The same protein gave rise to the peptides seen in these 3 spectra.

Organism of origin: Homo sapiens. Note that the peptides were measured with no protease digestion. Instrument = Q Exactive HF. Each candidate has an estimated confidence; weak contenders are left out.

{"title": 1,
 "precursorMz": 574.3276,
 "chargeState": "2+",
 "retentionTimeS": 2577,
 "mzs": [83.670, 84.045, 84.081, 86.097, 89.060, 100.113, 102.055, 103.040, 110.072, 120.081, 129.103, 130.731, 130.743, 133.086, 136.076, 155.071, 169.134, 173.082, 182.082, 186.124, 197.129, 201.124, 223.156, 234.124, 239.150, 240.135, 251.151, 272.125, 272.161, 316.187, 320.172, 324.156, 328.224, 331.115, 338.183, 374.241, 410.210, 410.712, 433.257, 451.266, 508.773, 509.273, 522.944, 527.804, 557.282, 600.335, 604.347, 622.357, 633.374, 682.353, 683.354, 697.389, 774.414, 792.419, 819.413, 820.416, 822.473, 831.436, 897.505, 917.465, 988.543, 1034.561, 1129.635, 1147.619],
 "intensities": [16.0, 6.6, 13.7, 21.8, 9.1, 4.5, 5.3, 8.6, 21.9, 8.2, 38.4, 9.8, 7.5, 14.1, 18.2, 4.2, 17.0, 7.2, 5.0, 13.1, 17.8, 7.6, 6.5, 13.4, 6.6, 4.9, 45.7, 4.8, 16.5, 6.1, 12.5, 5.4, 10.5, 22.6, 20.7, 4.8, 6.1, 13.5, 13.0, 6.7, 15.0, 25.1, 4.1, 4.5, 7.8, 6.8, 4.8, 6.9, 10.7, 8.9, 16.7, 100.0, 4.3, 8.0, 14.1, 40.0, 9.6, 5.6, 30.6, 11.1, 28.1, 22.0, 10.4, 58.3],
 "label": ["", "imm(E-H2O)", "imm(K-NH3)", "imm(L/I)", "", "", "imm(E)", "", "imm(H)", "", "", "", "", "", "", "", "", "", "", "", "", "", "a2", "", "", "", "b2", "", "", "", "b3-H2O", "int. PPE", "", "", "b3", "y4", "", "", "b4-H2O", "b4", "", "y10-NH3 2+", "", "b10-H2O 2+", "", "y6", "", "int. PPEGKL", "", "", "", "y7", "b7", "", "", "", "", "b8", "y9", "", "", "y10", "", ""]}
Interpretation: IHSLPPEGKLG
Estimated confidence: 0.99
Next best: none

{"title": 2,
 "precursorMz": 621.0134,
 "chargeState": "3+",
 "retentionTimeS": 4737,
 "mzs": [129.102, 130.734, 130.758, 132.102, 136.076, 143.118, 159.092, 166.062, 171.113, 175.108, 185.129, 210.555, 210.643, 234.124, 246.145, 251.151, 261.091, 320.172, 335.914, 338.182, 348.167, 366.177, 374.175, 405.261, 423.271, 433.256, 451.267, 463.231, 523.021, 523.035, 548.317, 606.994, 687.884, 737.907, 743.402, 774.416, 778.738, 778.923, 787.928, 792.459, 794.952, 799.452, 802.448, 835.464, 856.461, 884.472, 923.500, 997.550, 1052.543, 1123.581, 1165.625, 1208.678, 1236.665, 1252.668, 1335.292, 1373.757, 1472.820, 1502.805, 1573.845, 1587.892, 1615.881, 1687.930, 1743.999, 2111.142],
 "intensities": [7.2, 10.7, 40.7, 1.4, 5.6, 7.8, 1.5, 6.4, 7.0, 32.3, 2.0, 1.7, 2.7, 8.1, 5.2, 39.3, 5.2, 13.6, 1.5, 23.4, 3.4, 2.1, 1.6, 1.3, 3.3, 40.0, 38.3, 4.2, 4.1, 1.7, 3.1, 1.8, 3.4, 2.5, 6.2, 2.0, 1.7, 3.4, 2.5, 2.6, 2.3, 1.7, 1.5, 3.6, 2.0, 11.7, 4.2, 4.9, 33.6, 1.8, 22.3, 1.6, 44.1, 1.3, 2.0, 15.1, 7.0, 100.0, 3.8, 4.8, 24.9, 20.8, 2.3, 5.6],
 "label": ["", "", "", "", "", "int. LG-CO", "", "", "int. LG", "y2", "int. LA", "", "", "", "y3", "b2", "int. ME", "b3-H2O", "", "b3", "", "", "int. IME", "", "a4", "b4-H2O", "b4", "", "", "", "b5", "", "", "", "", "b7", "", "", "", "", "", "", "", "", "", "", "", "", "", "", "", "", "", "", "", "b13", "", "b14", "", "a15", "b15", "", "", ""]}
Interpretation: IHSLPPEGKLGIMELAVG
Estimated confidence: 0.99
Next best: none

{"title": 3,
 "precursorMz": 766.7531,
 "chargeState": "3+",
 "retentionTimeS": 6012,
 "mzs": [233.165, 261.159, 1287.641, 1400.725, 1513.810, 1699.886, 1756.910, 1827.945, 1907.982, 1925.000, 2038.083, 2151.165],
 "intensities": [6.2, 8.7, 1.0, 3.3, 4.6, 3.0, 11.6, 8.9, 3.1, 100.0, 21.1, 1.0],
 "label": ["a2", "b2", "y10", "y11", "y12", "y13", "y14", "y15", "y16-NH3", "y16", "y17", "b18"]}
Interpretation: FLLPAGWILSHLETYRRPE
Estimated confidence: 0.99
Next best: none

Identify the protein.
Cytochrome c oxidase subunit 8A, mitochondrial (COX8A, P10176).

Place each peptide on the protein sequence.
IHSLPPEGKLG (26-36), IHSLPPEGKLGIMELAVG (26-43), FLLPAGWILSHLETYRRPE (51-69).

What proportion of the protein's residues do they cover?
54% of the protein: 37 of 69 residues.